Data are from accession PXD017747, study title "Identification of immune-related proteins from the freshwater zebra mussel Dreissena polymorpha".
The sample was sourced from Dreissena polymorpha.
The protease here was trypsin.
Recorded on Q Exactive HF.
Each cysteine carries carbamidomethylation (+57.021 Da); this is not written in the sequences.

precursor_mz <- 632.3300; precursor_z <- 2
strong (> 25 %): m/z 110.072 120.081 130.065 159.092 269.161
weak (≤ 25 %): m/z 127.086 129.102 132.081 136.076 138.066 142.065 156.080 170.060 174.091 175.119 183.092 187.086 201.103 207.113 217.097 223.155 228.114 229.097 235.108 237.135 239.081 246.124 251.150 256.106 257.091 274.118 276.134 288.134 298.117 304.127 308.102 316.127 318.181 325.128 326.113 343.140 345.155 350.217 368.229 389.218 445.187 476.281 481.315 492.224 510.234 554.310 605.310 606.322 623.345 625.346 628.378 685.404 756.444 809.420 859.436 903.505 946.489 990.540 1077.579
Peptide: WSSFAGFLVHL (firm)
Formula: C63H86N14O14
Theoretical neutral mass: 1262.6448 Da
Precursor mass error: +0.5 ppm
Matched intensity: 63%
Backbone bonds with an ion: 9 of 10
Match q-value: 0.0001
Precursor neutral mass: 1262.645 Da
Order not shown by the fragments: H10-L11
Peak assignments:
159.092,W immonium
269.161,y2
120.081,F immonium
110.072,H immonium
368.229,y3
343.140,b3-H2O
685.404,y6
237.135,int(VH)
251.150,y2-H2O
756.444,y7
274.118,b2
990.540,y9
246.124,a2
207.113,int(SF-CO)
276.134,int(FAG)
318.181,int(GFL)
481.315,y4
1077.579,y10
350.217,y3-H2O
256.106,b2-H2O
389.218,int(AGFL)
235.108,int(SF)
628.378,y5
903.505,y8
217.097,int(SF-H2O)